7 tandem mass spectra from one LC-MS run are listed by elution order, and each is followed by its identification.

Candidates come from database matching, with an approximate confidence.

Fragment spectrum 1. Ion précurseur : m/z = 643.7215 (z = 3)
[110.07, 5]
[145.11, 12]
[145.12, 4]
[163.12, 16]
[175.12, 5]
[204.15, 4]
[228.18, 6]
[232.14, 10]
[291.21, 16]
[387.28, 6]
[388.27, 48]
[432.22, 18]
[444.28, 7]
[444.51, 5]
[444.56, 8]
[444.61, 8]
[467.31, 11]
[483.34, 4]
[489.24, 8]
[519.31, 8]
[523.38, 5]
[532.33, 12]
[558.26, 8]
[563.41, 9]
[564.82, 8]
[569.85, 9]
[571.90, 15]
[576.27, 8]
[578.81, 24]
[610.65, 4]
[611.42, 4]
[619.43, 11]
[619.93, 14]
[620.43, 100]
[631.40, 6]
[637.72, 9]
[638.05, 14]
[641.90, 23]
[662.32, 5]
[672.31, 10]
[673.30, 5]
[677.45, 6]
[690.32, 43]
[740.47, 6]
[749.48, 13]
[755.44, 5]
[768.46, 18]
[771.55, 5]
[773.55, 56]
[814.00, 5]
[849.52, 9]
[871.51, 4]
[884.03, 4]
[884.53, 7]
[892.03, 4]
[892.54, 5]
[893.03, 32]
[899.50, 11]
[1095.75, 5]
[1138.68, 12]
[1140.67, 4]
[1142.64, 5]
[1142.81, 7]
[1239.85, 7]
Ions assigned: 291.21 -> y1 +K[iTRAQ4plex], 563.41 -> y2 +K[iTRAQ4plex], 773.55 -> y4 +PL, 387.28 -> y4(2+), 523.38 -> y5(2+) +K[iTRAQ4plex], 571.90 -> y6(2+) +P, 1239.85 -> y7 +P, 620.43 -> y7(2+), 677.45 -> y8(2+) +N, 749.48 -> y10(2+) +GS, 814.00 -> y11(2+) +E, 849.52 -> y12(2+) +A, 232.14 -> b1 +[iTRAQ4plex]-S, 432.22 -> b3 +AE, 489.24 -> b4 +G, 576.27 -> b5 +S, 690.32 -> b6 +N, 578.81 -> b9(2+) +PPK[iTRAQ4plex], 740.47 -> y10-18(2+), 558.26 -> b5-18, 672.31 -> b6-18, 673.30 -> b6-17, 204.15 -> a1, 662.32 -> a6, 637.72 -> precursor-18(3+), 638.05 -> precursor-17(3+), 467.31 -> internal PPK[iTRAQ4plex], 483.34 -> internal K[iTRAQ4plex]PL, 145.11 -> whole tag
Interpretation: [iTRAQ4plex]-SAEGSNPPK[iTRAQ4plex]PLK[iTRAQ4plex]K[iTRAQ4plex] - 99%
Protein's organism: Homo sapiens

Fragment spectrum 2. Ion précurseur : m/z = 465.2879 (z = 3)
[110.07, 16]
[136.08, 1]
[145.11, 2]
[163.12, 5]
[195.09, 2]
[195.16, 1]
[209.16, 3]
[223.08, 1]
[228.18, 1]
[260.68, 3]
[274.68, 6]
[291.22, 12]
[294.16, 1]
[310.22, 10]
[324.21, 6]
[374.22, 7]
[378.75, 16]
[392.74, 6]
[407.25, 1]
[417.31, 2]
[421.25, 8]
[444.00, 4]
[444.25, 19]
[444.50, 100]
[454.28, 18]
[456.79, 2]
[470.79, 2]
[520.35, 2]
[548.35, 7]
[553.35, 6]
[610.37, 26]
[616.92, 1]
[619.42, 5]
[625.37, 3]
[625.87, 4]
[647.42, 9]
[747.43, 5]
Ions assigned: 291.22 -> y1 +K[iTRAQ4plex], 454.28 -> y2 +Y, 553.35 -> y3 +V, 610.37 -> y4 +G, 747.43 -> y5 +H, 374.22 -> y5(2+), 417.31 -> b1 +[iTRAQ4plex]-K[iTRAQ4plex], 209.16 -> b1(2+), 548.35 -> b2 +M, 274.68 -> b2(2+), 647.42 -> b3 +V, 324.21 -> b3(2+), 392.74 -> b4(2+) +H, 421.25 -> b5(2+) +G, 470.79 -> b6(2+) +V, 520.35 -> a2, 619.42 -> a3, 195.09 -> internal HG, 294.16 -> internal VHG, 110.07 -> Imm-H, 136.08 -> Imm-Y, 145.11 -> whole tag
Interpretation: [iTRAQ4plex]-K[iTRAQ4plex]MVHGVYK[iTRAQ4plex] - 90%
Protein's organism: Homo sapiens

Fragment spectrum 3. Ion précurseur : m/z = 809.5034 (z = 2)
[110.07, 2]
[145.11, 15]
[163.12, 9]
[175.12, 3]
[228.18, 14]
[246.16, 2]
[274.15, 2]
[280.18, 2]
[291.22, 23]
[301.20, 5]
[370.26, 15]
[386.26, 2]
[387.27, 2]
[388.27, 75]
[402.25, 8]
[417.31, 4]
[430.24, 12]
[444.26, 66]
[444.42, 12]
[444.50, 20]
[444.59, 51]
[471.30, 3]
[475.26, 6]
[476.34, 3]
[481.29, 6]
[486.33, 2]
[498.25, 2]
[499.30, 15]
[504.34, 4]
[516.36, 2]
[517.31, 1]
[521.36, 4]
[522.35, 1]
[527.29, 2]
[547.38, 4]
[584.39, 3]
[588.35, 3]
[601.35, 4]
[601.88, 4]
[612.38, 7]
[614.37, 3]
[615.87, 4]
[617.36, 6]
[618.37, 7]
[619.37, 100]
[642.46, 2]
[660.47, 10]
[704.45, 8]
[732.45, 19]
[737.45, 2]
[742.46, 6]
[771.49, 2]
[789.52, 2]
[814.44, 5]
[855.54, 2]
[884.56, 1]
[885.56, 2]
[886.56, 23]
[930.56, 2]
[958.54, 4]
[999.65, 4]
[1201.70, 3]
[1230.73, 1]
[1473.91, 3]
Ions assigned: 291.22 -> y1 +K[iTRAQ4plex], 388.27 -> y2 +P, 660.47 -> y3 +K[iTRAQ4plex], 789.52 -> y4 +E, 886.56 -> y5 +P, 999.65 -> y6 +I, 1201.70 -> y8 +SD, 601.35 -> y8(2+), 417.31 -> b1 +[iTRAQ4plex]-K[iTRAQ4plex], 504.34 -> b2 +S, 619.37 -> b3 +D, 732.45 -> b4 +I, 958.54 -> b6 +PE, 1230.73 -> b7 +K[iTRAQ4plex], 615.87 -> b7(2+), 370.26 -> y2-18, 642.46 -> y3-18, 771.49 -> y4-18, 486.33 -> b2-18, 476.34 -> a2, 704.45 -> a4, 930.56 -> a6, 402.25 -> internal EK[iTRAQ4plex], 481.29 -> internal PEK[iTRAQ4plex]-18, 499.30 -> internal PEK[iTRAQ4plex], 612.38 -> internal IPEK[iTRAQ4plex], 145.11 -> whole tag
Interpretation: [iTRAQ4plex]-K[iTRAQ4plex]SDIPEK[iTRAQ4plex]PK[iTRAQ4plex] - 99%
Protein's organism: Homo sapiens

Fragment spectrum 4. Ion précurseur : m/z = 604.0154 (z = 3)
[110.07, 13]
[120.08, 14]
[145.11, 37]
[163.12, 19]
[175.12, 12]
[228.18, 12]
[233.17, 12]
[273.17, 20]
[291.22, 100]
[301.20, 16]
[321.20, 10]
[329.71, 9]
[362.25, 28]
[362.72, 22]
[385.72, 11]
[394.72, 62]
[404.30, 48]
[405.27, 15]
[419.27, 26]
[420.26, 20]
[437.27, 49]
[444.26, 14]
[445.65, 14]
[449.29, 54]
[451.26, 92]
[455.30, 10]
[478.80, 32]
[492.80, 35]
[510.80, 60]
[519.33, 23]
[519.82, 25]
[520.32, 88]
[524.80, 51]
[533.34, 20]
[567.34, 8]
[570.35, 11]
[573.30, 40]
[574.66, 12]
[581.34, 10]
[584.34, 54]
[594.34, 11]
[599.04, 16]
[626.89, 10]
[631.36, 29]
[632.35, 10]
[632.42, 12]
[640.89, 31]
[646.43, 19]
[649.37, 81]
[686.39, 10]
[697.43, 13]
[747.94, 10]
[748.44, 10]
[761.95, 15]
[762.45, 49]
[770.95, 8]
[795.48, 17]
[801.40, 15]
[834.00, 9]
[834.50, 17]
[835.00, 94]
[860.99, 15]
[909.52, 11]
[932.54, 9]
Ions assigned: 291.22 -> y1 +K[iTRAQ4plex], 362.25 -> y2 +A, 449.29 -> y3 +S, 520.32 -> y4 +A, 649.37 -> y5 +E, 762.45 -> y6 +I, 909.52 -> y7 +F, 321.20 -> b3(2+) +[iTRAQ4plex]-K[iTRAQ4plex]HS, 394.72 -> b4(2+) +M[Oxidation], 451.26 -> b5(2+) +L, 524.80 -> b6(2+) +F, 581.34 -> b7(2+) +I, 631.36 -> y5-18, 385.72 -> b4-18(2+), 110.07 -> Imm-H, 120.08 -> Imm-F, 145.11 -> whole tag
Interpretation: [iTRAQ4plex]-K[iTRAQ4plex]HSM[Oxidation]LFIEASAK[iTRAQ4plex] - 99%
Protein's organism: Homo sapiens

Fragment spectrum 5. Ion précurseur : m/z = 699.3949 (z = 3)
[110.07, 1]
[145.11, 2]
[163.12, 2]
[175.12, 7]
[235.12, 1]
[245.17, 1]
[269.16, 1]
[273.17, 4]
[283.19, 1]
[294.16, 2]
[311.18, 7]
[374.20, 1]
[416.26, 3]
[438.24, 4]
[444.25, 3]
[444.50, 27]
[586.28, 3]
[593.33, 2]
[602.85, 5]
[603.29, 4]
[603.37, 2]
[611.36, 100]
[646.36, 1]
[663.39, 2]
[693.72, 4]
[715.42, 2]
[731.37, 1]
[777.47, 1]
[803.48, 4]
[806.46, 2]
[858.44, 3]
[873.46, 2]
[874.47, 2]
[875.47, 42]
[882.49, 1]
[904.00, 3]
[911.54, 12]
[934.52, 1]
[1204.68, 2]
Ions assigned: 175.12 -> y1 +R, 416.26 -> y3 +QL, 715.42 -> y6 +GLE, 911.54 -> y8 +PV, 611.36 -> y11(2+) +PGR, 273.17 -> b1 +[iTRAQ4plex]-Q, 663.39 -> b4 +PHR, 875.47 -> b6 +PD, 438.24 -> b6(2+), 593.33 -> b9(2+) +PGR, 1204.68 -> y11-17, 602.85 -> y11-17(2+), 904.00 -> y16-17(2+), 646.36 -> b4-17, 858.44 -> b6-17, 245.17 -> a1, 693.72 -> precursor-17(3+), 235.12 -> internal PH, 311.18 -> internal PGR, 110.07 -> Imm-H, 145.11 -> whole tag
Interpretation: [iTRAQ4plex]-QPHRPDPGRPVGLEQLR - 90%
Protein's organism: Homo sapiens

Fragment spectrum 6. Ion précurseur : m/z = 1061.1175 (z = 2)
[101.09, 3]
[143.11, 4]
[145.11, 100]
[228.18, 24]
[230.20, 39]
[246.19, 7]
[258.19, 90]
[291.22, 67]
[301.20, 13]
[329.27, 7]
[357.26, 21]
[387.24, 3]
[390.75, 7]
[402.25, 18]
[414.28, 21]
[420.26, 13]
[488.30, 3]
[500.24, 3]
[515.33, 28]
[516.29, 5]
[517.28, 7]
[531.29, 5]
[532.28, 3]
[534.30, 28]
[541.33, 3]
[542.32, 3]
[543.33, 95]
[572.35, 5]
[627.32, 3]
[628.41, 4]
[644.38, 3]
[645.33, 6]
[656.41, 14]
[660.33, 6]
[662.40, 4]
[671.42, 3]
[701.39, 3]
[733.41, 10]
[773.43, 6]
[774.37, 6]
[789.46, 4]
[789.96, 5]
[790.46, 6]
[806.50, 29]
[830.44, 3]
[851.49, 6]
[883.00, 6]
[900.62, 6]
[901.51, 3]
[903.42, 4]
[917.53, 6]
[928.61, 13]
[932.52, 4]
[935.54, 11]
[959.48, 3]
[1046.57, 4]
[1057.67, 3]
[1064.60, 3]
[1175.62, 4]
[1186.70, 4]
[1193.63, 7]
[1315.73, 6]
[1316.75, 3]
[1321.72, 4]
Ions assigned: 291.22 -> y1 +K[iTRAQ4plex], 420.26 -> y2 +E, 534.30 -> y3 +N, 806.50 -> y4 +K[iTRAQ4plex], 935.54 -> y5 +E, 1193.63 -> y7 +EE, 733.41 -> y8(2+) +K[iTRAQ4plex], 789.96 -> y9(2+) +I, 883.00 -> y11(2+) +GE, 932.52 -> y12(2+) +V, 258.19 -> b1 +[iTRAQ4plex]-L, 357.26 -> b2 +V, 414.28 -> b3 +G, 543.33 -> b4 +E, 656.41 -> b5 +I, 928.61 -> b6 +K[iTRAQ4plex], 1057.67 -> b7 +E, 1186.70 -> b8 +E, 1315.73 -> b9 +E, 851.49 -> b11(2+) +K[iTRAQ4plex]N, 402.25 -> y2-18, 516.29 -> y3-18, 517.28 -> y3-17, 789.46 -> y4-17, 917.53 -> y5-18, 1046.57 -> y6-18, 1175.62 -> y7-18, 230.20 -> a1, 329.27 -> a2, 515.33 -> a4, 628.41 -> a5, 900.62 -> a6, 387.24 -> internal K[iTRAQ4plex]N, 531.29 -> internal K[iTRAQ4plex]EE, 572.35 -> internal GEIK[iTRAQ4plex], 644.38 -> internal EIK[iTRAQ4plex]E, 645.33 -> internal EEK[iTRAQ4plex]N, 660.33 -> internal K[iTRAQ4plex]EEE, 145.11 -> whole tag, 532.28 -> internal K[iTRAQ4plex]EE M+1, 790.46 -> y9(2+) M+1, 1316.75 -> b9 M+1
Interpretation: [iTRAQ4plex]-LVGEIK[iTRAQ4plex]EEEK[iTRAQ4plex]NEK[iTRAQ4plex] - 99%
Protein's organism: Homo sapiens

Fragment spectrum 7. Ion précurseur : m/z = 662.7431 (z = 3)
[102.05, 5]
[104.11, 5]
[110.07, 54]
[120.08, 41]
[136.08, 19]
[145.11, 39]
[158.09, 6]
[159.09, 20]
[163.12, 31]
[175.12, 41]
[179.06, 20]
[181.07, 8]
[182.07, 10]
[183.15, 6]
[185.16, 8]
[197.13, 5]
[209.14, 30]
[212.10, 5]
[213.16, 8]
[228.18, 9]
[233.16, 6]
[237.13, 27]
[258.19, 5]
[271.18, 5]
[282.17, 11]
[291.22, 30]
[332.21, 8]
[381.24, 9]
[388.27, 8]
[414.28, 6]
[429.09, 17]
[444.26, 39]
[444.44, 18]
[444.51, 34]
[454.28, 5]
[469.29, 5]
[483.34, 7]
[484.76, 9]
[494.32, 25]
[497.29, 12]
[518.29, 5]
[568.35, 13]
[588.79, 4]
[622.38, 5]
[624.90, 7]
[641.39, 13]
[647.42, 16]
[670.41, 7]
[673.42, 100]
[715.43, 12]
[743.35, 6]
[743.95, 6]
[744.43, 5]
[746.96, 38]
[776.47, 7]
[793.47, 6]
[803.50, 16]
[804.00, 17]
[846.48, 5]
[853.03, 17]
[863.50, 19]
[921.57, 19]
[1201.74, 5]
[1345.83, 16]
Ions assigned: 175.12 -> y1 +R, 647.42 -> y5, 776.47 -> y6 +E, 863.50 -> y7 +S, 568.35 -> y8(2+) +K[iTRAQ4plex], 624.90 -> y9(2+) +L, 1345.83 -> y10 +P, 673.42 -> y10(2+), 746.96 -> y11(2+) +F, 803.50 -> y12(2+) +L, 853.03 -> y13(2+) +V, 282.17 -> b1 +[iTRAQ4plex]-H, 381.24 -> b2 +V, 494.32 -> b3 +L, 641.39 -> b4 +F, 670.41 -> b9(2+), 743.95 -> b10(2+) +F, 793.47 -> b11(2+) +V, 158.09 -> y1-17, 271.18 -> y2-17, 846.48 -> y7-17, 185.16 -> internal VL-28, 213.16 -> internal VL, 483.34 -> internal PLK[iTRAQ4plex], 102.05 -> Imm-E, 110.07 -> Imm-H, 120.08 -> Imm-F, 145.11 -> whole tag, 804.00 -> y12(2+) M+1
Interpretation: [iTRAQ4plex]-HVLFPLK[iTRAQ4plex]SEFVILR - 99%
Protein's organism: Homo sapiens

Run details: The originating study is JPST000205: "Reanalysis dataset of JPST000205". Species of origin: Homo sapiens. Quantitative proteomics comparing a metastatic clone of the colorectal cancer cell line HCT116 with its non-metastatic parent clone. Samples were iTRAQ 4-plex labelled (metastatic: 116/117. iTRAQ 4-plex labelled peptides from HCT116 clones, SCX fractionation, reversed-phase LC-MS/MS on LTQ Orbitrap Velos with HCD (and CID) fragmentation. Digestion: trypsin. Analysis was carried out on LTQ Orbitrap Velos.